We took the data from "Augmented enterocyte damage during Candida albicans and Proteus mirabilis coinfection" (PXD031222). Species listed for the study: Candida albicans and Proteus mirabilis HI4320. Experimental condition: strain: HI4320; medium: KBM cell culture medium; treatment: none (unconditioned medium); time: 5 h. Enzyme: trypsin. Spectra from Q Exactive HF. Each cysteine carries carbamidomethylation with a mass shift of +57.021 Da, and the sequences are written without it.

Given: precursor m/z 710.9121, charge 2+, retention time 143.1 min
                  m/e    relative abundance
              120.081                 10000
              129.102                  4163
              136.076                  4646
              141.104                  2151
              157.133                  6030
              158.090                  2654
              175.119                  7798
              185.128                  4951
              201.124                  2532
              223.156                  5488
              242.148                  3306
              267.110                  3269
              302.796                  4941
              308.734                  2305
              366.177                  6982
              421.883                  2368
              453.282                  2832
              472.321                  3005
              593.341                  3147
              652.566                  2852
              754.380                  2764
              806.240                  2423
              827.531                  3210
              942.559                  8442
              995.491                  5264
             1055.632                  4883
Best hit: VEHIDLLEAIIR
How sure: 90%
Mass error: +0.8 ppm | Share of listed intensity explained: 35% | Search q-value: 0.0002 | Protein's organism: Proteus mirabilis | Precursor neutral mass: 1419.810 Da | Residues the ladder does not order: V1-H3, L6-E8, A9-I11
Peaks accounted for:
175.119	y1
472.321	y4
827.531	y7
942.559	y8
1055.632	y9
366.177	b3
158.090	y1-NH3
201.124	a2